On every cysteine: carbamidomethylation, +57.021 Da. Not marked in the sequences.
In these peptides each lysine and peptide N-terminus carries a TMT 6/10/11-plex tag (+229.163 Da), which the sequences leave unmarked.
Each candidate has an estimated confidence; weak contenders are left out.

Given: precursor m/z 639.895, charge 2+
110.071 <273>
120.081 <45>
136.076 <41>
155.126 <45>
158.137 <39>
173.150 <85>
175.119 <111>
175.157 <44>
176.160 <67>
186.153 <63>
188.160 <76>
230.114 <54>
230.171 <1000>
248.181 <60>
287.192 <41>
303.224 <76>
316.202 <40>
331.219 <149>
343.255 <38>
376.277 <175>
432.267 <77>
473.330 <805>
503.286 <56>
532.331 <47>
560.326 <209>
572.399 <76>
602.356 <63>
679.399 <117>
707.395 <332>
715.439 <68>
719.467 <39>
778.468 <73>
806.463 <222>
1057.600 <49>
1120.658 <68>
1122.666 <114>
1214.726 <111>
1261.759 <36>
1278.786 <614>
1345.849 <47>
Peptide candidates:
- TTQFVPK [0.99]
Modifications: only the fixed ones
Chemical formula: C54[13C]8H101N11[15N]2O15
Matched intensity: 71%
Bonds covered: 6 of 6
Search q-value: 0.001
Source protein: Sentrin-specific protease 2 (SENP2, Q9HC62)
Order taken from the database: none
Peak assignments: y1 +K = 376.28, y2 +P = 473.33, y3 +V = 572.40, y4 +F = 719.47, b1 +T = 331.22, b2 +T = 432.27, b3 +Q = 560.33, b4 +F = 707.40, b5 +V = 806.46, a1 = 303.22, a3 = 532.33, a4 = 679.40, a5 = 778.47, p = 1278.79, imm. F = 120.08, whole tag = 230.17

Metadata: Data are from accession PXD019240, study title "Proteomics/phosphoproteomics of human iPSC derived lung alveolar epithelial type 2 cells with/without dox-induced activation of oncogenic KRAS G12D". The sample material stems from Homo sapiens. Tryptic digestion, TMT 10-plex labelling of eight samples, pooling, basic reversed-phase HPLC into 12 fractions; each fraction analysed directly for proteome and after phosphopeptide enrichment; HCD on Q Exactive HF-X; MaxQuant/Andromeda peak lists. Recorded for this sample: strain: iPSC line with NKX2-1 GFP and SFTPC tdTomato reporters; material: iPSC-derived alveolar epithelial type 2 cells; genotype: doxycycline-inducible KRAS G12D in AAVS1; extract: whole proteome; tmt mix: doxycycline vs vehicle. The peptides come from proteins digested with trypsin. Data acquired on Q Exactive HF-X. These are deconvoluted peaks, so an ion of higher charge, the precursor included, can appear at its 1+ m/z.